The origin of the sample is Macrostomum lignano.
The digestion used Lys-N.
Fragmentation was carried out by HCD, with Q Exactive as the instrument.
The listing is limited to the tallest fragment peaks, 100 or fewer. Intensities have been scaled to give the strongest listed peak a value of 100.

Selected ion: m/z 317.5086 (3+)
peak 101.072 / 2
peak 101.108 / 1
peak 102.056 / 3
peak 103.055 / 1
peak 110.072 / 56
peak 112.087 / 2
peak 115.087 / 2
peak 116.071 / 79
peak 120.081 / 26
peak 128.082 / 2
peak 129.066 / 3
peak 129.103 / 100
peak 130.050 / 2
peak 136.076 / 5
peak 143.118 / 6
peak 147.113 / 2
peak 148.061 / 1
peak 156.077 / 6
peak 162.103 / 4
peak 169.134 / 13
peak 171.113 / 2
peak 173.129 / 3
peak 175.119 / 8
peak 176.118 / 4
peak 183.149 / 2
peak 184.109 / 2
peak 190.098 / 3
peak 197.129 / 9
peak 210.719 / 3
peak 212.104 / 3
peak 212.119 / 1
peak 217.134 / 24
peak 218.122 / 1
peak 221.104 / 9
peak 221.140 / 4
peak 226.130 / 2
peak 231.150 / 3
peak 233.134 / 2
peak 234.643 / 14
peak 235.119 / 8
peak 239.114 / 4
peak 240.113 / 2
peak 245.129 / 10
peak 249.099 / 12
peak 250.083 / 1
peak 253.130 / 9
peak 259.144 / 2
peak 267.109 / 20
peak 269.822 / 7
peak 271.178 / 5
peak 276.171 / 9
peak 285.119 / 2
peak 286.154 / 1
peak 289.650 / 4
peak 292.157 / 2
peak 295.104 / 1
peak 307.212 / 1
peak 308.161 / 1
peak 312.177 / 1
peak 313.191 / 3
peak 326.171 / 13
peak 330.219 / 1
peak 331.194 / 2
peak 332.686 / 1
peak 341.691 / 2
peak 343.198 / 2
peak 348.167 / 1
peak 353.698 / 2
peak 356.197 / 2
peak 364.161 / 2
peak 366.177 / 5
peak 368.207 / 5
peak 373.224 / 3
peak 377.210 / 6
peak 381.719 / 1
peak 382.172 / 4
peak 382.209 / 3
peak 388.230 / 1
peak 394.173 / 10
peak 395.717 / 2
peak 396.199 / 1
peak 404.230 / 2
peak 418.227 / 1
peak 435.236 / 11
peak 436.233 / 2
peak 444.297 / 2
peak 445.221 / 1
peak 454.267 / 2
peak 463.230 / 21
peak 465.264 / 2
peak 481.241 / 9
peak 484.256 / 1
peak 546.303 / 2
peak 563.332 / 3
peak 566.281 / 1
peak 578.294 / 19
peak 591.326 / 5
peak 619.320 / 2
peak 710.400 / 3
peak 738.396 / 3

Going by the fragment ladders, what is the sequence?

For the precursor at m/z 317.5086 in charge state 3+, the neutral mass is 949.504 Da.

y ions, from the C-terminus, starting at water plus a proton (19.018):
y1 116.071: +97.053 = P
y2 253.130: +137.059 = H
y3 382.172: +129.042 = E
y4 481.241: +99.069 = V
y5 578.294: +97.053 = P
Taking the last y ion from MH+ leaves 372.22 = a stretch of undetermined residues

b ions in order from the N-terminus, measured from a proton (1.007):
b2 245.129: +244.122 = perhaps F + P, or L/I + M (order unknown)
b3 373.224: +128.095 = K

The steps fix {244.122}KPVEHP, where a mass stands for residues that they leave open.

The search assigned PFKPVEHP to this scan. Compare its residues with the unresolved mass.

244.122 = PF (calculated 244.121)
Calculated mass 949.502 Da; observed 949.504 Da.

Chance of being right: 0.99
Annotation: {"116.071": "y(1)+", "253.130": "y(2)+", "382.172": "y(3)+", "481.241": "y(4)+", "578.294": "y(5)+", "289.650": "y(5)++", "353.698": "y(6)++", "245.129": "b(2)+", "373.224": "b(3)+", "418.227": "b(7)++", "235.119": "y(2)-H2O+", "364.161": "y(3)-H2O+", "463.230": "y(4)-H2O+", "356.197": "b(3)-NH3+", "276.171": "b(5)-H2O++", "217.134": "a(2)+", "169.134": "internal PV-CO", "197.129": "internal PV", "239.114": "internal EH-CO", "249.099": "internal EH-H2O", "267.109": "internal EH", "308.161": "internal PVE-H2O", "326.171": "internal PVE", "348.167": "internal VEH-H2O", "366.177": "internal VEH", "454.267": "internal KPVE", "101.108": "Imm-K", "102.056": "Imm-E", "110.072": "Imm-H", "120.081": "Imm-F"}